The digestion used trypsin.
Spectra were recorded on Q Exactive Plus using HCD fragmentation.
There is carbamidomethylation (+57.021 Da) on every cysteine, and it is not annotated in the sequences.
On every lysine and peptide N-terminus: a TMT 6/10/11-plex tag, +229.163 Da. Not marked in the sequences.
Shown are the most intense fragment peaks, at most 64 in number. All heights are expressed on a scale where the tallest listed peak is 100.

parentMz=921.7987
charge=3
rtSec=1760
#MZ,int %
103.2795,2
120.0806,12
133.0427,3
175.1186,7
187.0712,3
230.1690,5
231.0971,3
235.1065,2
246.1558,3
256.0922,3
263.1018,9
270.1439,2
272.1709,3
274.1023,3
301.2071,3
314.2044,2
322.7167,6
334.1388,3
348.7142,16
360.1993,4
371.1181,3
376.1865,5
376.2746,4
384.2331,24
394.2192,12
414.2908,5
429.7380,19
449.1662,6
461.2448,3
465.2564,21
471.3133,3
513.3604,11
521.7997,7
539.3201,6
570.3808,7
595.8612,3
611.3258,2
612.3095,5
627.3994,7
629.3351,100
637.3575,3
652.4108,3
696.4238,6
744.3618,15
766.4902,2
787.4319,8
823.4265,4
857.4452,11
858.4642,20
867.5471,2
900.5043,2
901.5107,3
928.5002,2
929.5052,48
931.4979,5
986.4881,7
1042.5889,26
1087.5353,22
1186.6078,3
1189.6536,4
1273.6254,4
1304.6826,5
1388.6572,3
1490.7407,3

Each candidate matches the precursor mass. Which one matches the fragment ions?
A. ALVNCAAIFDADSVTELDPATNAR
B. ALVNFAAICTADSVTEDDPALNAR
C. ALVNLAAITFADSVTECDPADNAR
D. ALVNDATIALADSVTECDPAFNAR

A = ALVNCAAIFDADSVTELDPATNAR.

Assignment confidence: 99%
Annotated peaks: imm. F 120.08 | imm. C(cam) 133.04 | y1 175.12 | int. DA 187.07 | intact tag 230.17 | int. TE 231.10 | int. FD-CO 235.11 | y2 246.16 | int. ADS-H2O 256.09 | int. FD 263.10 | int. PAT 270.14 | int. ADS 274.10 | b1 301.21 | int. FDA 334.14 | y3 360.20 | int. IFD 376.19 | b2 414.29 | int. FDAD 449.17 | y4 461.24 | b3 513.36 | y6-H2O 611.33 | y6-NH3 612.31 | b4 627.40 | y6 629.34 | y7 744.36 | b5 787.43 | y8 857.45 | b6 858.46 | a7 901.51 | b7 929.51 | y9 986.49 | b8 1042.59 | y10 1087.54 | y11 1186.61 | b9 1189.65 | y12 1273.63 | b10 1304.68 | y13 1388.66 | b12 1490.74